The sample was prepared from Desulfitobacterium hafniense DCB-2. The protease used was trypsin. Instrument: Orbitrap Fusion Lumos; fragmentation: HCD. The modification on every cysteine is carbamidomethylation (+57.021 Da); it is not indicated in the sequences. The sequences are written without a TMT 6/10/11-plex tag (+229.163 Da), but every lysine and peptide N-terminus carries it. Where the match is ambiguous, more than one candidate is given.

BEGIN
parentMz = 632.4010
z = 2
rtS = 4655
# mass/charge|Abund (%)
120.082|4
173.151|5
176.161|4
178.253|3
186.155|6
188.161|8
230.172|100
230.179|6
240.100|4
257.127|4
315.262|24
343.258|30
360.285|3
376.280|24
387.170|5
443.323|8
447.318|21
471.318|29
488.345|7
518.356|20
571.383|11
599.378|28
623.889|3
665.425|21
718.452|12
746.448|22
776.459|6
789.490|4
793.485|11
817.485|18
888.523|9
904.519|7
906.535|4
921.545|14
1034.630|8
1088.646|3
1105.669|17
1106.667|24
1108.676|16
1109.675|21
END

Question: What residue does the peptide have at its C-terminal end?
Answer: K = lysine.

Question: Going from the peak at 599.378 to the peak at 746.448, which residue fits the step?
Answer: Gap of 147.070 observed, consistent with residue mass 147.068 for phenylalanine (F).

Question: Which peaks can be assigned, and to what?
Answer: 376.280 is y1 +K, 447.318 is y2 +A, 518.356 is y3 +A, 665.425 is y4 +F, 793.485 is y5 +Q, 921.545 is y6 +Q, 343.258 is b1 +L, 471.318 is b2 +Q, 599.378 is b3 +Q, 746.448 is b4 +F, 817.485 is b5 +A, 888.523 is b6 +A, 776.459 is y5-17, 904.519 is y6-17, 315.262 is a1, 443.323 is a2, 571.383 is a3, 718.452 is a4, 789.490 is a5, 623.889 is p-17(2+), 257.127 is QQ internal, 120.082 is Imm-F, 230.172 is tag ion

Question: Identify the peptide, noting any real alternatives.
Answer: {"LQQFAAK": "secure"}

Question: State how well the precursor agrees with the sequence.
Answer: Taking 632.3949 as the calculated m/z, the error equals +9.6 ppm.